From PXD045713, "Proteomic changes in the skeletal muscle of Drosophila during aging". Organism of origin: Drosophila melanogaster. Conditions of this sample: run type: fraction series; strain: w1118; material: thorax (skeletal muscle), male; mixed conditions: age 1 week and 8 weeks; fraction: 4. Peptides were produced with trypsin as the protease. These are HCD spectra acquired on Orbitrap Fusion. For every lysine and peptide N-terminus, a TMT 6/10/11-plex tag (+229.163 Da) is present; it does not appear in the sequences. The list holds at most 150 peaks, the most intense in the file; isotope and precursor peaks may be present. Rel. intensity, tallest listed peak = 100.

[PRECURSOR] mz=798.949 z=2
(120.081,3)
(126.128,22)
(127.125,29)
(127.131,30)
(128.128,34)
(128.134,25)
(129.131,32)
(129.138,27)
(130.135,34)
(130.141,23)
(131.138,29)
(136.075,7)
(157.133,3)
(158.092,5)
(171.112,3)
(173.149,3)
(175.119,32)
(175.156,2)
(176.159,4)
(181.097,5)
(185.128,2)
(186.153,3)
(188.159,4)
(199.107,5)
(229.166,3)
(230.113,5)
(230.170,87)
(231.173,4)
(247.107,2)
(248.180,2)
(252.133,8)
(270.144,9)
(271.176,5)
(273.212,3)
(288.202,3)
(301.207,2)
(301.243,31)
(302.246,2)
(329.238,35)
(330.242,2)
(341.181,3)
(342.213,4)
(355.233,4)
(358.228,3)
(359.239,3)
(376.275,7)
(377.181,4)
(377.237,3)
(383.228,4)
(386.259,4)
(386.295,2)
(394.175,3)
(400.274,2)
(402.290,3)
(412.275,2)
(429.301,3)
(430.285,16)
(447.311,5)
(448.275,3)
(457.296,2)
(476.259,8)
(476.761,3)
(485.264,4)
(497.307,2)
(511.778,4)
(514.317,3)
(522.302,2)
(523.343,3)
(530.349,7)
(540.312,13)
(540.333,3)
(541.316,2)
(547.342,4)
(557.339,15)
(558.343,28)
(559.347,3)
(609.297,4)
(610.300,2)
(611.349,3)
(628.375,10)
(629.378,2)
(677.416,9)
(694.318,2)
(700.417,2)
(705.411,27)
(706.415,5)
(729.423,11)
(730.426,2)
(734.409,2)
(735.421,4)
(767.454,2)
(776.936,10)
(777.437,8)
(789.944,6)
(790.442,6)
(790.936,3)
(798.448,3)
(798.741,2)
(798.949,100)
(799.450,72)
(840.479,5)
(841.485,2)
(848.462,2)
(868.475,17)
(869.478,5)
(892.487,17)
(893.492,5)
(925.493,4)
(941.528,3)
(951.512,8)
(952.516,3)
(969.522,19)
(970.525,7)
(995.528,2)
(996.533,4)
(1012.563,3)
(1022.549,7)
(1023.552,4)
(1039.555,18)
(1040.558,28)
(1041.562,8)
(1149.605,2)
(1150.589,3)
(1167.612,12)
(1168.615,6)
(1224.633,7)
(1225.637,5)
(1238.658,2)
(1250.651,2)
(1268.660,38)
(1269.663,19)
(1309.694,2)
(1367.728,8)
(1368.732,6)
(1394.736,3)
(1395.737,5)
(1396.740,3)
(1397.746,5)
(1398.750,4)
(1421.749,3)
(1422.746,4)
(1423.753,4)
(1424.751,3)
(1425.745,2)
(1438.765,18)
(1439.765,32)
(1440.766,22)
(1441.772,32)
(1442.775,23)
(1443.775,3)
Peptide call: VTQFYTAPTAIR (prob. 99%)
Calculated mass: 1595.8874 Da
Matched intensity: 77%
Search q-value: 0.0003
From protein: Acetyl-coenzyme A synthetase (AcCoAS, Q9VP61)
Observed mass: 1595.883 Da
Order not shown by the fragments: P8-T9
Peak annotations: 120.081 (immonium F), 126.128 (reporter ion), 127.125 (reporter ion), 127.131 (reporter ion), 128.128 (reporter ion), 128.134 (reporter ion), 129.131 (reporter ion), 129.138 (reporter ion), 130.135 (reporter ion), 130.141 (reporter ion), 131.138 (reporter ion), 136.075 (immonium Y), 157.133 (internal AI-CO), 158.092 (y1-NH3), 171.112 (internal PT-CO), 175.119 (y1), 181.097 (internal PT-H2O), 185.128 (internal AI), 199.107 (internal PT), 230.113 (internal TQ), 230.170 (tag ion), 231.173 (tag ion M+1), 252.133 (internal TAP-H2O), 270.144 (internal TAP), 271.176 (y2-NH3), 288.202 (y2), 301.243 (a1), 302.246 (a1 M+1), 329.238 (b1), 330.242 (b1 M+1), 341.181 (internal APTA), 342.213 (y3-NH3), 359.239 (y3), 377.181 (internal TQF), 383.228 (internal PTAI), 402.290 (a2), 412.275 (b2-H2O), 430.285 (b2), 530.349 (a3), 540.312 (y5-NH3), 540.333 (b3-H2O), 541.316 (y5-NH3 M+1), 557.339 (y5), 558.343 (b3), 559.347 (b3 M+1), 611.349 (y6-NH3), 628.375 (y6), 629.378 (y6 M+1), 677.416 (a4), 705.411 (b4), 706.415 (b4 M+1), 729.423 (y7), 730.426 (y7 M+1), 789.944 (p-H2O^2), 790.442 (p-H2O^2 M+1), 798.949 (p^2), 799.450 (p^2 M+1), 840.479 (a5), 841.485 (a5 M+1), 868.475 (b5), 869.478 (b5 M+1), 892.487 (y8), 893.492 (y8 M+1), 941.528 (a6), 951.512 (b6-H2O), 952.516 (b6-H2O M+1), 969.522 (b6), 970.525 (b6 M+1), 1012.563 (a7), 1022.549 (b7-H2O), 1023.552 (b7-H2O M+1), 1039.555 (y9), 1040.558 (b7), 1041.562 (b7 M+1), 1149.605 (y10-H2O), 1150.589 (y10-NH3), 1167.612 (y10), 1168.615 (y10 M+1), 1238.658 (b9), 1250.651 (y11-H2O), 1268.660 (y11), 1269.663 (y11 M+1), 1309.694 (b10)